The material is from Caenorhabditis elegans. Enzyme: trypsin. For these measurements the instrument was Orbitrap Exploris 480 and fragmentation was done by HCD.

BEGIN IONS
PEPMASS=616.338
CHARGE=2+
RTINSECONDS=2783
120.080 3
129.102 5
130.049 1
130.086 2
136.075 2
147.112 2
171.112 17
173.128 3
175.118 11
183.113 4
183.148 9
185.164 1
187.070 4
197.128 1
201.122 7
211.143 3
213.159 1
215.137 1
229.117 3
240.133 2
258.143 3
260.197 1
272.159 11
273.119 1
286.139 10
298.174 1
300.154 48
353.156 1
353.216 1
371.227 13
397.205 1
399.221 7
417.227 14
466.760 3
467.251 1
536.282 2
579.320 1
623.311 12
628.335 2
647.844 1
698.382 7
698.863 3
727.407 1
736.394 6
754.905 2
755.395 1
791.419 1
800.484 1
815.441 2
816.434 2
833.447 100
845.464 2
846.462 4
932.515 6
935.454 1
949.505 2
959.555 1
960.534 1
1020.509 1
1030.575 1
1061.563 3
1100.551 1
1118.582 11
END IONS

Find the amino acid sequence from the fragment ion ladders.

The 2+ precursor at m/z 616.338 corresponds to a neutral mass of 1230.661 Da.

y series from the C-terminal end, starting value H2O + H+ (19.018):
y1 175.118: +156.100 = R
y? 536.282: +361.164 = residues not identified by this step
y? 623.311: +87.029 = S
y? 736.394: +113.083 = L/I
y? 833.447: +97.053 = P
y? 932.515: +99.068 = V
y? 1061.563: +129.048 = E
y? 1118.582: +57.019 = G
Gap between the last y ion and the whole peptide (MH+): 113.09 = L/I

Reading from the N-terminal end, the b series starts at a proton (1.007):
b2 171.112: +170.105 = a gap consistent with A + V, or G + L/I
b3 300.154: +129.042 = E
b4 399.221: +99.067 = V

Combined: LGEVPLS[gap 361.164]R. These steps give only the mass of each gap. Each L may be isoleucine.

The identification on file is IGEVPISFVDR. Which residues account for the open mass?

361.164 = FVD (calculated 361.164)
Peptide mass: 1230.661 Da (calculated).

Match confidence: confident, 99%
Marked peaks: y1 175.118 | y4 536.282 | y5 623.311 | y6 736.394 | y7 833.447 | y7 2+ 417.227 | y8 932.515 | y8 2+ 466.760 | y9 1061.563 | y10 1118.582 | b2 171.112 | b3 300.154 | b4 399.221 | y2-NH3 273.119 | y7-H2O 815.441 | a3 272.159 | a4 371.227 | int IS-CO 173.128 | int IS-H2O 183.113 | int PI-CO 183.148 | int GE 187.070 | int VP 197.128 | int IS 201.122 | int PI 211.143 | int EV 229.117 | int GEV 286.139 | int PIS 298.174 | Imm-F 120.080